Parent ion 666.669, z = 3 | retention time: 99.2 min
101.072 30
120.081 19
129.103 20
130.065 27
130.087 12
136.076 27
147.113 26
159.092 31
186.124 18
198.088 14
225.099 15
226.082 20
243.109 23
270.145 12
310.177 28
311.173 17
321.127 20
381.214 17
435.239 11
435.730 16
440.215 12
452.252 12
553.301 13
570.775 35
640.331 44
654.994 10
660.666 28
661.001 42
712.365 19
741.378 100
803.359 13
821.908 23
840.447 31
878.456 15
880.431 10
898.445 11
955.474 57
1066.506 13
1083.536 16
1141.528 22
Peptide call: QNITK[Carbamidomethyl]SWQDVTSTAAYK
P(correct): 75%
Also possible: none
Measured neutral mass: 1996.985 Da
Peak assignments: {"a1": 101.072, "y1-H2O": 129.103, "y1-NH3": 130.087, "Imm-Y": 136.076, "y1": 147.113, "Imm-W": 159.092, "b2-H2O": 225.099, "b2-NH3": 226.082, "b2": 243.109, "y2": 310.177, "y3": 381.214, "b4-NH3": 440.215, "y4": 452.252, "y5": 553.301, "b9-H2O++": 570.775, "y6": 640.331, "p-H2O+++": 660.666, "p-NH3+++": 661.001, "b6-NH3": 712.365, "y7": 741.378, "y14++": 821.908, "y8": 840.447, "y15++": 878.456, "b7-NH3": 898.445, "y9": 955.474, "y10-NH3": 1066.506, "y10": 1083.536, "b9-NH3": 1141.528}

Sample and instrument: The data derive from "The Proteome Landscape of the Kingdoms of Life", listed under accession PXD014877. Sample conditions: organism: Gallus gallus; fraction: high-pH fraction 7. The digest was prepared with trypsin. Measured on Q Exactive (HCD).